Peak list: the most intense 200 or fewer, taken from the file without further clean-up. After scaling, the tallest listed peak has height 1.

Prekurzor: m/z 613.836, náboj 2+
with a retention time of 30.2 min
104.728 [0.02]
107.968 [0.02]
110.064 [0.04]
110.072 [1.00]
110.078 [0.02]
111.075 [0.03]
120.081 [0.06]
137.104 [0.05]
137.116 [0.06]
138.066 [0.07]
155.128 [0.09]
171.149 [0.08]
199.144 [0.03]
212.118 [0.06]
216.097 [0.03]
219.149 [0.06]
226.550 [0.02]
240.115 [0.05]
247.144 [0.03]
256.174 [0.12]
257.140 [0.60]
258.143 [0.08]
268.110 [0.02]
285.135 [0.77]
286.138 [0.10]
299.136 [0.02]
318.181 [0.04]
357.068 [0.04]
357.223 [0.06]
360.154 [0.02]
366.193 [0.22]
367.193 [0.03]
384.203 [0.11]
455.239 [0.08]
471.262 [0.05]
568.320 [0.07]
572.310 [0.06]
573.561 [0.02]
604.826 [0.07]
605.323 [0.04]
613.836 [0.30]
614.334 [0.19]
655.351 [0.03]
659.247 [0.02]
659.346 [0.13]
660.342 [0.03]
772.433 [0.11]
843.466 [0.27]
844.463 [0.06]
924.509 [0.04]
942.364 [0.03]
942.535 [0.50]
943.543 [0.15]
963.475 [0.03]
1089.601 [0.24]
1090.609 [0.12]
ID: HFVALSTNTTK[Label:13C(6)15N(2)] (confidence 0.99)
Formula: C48[13C]6H87N13[15N]2O17
Calculated monoisotopic mass: 1225.6546 Da
Share of listed intensity explained: 90%
Precursor neutral mass: 1225.657 Da
Residues the ladder does not order: none
Annotation: 110.072 [imm. H]; 111.075 [imm. H iso1]; 120.081 [imm. F]; 137.116 [y1-H2O]; 155.128 [y1]; 216.097 [int(TN)]; 219.149 [int(FV-CO)]; 247.144 [int(FV)]; 256.174 [y2]; 257.140 [a2]; 258.143 [a2 iso1]; 285.135 [b2]; 286.138 [b2 iso1]; 318.181 [int(FVA)]; 357.223 [y3]; 366.193 [b3-H2O]; 367.193 [b3-H2O iso1]; 384.203 [b3]; 455.239 [b4]; 471.262 [y4]; 568.320 [b5]; 572.310 [y5]; 604.826 [parent-H2O^2+]; 605.323 [parent-H2O^2+ iso1]; 613.836 [parent^2+]; 614.334 [parent^2+ iso1]; 655.351 [b6]; 659.346 [y6]; 772.433 [y7]; 843.466 [y8]; 844.463 [y8 iso1]; 924.509 [y9-H2O]; 942.535 [y9]; 943.543 [y9 iso1]; 1089.601 [y10]; 1090.609 [y10 iso1]

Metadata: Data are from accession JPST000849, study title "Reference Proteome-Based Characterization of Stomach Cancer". Species sampled: Homo sapiens. Sample conditions: strain: SNU-1; material: cells; health: stomach cancer; fraction: fraction 7. The digestion used trypsin. Which instrument and fragmentation? Q Exactive and HCD.